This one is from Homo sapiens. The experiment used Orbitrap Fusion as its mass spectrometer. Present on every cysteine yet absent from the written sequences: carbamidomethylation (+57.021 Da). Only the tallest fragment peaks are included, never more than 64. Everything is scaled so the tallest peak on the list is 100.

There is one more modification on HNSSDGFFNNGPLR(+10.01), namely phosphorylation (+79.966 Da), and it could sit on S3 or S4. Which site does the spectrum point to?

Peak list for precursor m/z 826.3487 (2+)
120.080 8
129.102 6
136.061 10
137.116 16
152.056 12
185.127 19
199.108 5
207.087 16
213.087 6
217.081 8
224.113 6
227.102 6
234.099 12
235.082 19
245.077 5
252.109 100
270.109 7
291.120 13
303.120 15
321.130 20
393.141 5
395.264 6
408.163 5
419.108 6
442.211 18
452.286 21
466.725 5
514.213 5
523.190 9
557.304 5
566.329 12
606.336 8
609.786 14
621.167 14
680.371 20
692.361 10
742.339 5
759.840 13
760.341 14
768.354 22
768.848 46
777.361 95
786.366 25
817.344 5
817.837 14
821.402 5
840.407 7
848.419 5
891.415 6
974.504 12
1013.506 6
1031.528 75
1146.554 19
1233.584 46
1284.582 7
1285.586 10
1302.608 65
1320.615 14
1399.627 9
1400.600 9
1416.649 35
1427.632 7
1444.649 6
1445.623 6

Answer: S3 (HNS(+79.97)SDGFFNNGPLR(+10.01)). When tested against b3 at 419.108 and y11 at 1233.584, the placement at S3 holds and the placement at S4 does not.

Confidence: 95%
Fragment assignments: 252.109 is b2, 777.361 is precursor-H3PO4^2, 1031.528 is y9, 1302.608 is y12-H3PO4, 1233.584 is y11, 1416.649 is y13-H3PO4, 452.286 is y4, 680.371 is y6, 321.130 is b3-H3PO4, 185.127 is y1, 1146.554 is y10, 235.082 is b2-NH3, 621.167 is b5, 817.837 is precursor-NH3^2, 566.329 is y5, 974.504 is y8, 234.099 is b2-H2O, 523.190 is b5-H3PO4, 1400.600 is y12, 120.080 is Imm-F, 419.108 is b3, 395.264 is y3, 224.113 is a2, 408.163 is b4-H3PO4, 817.344 is precursor-H2O^2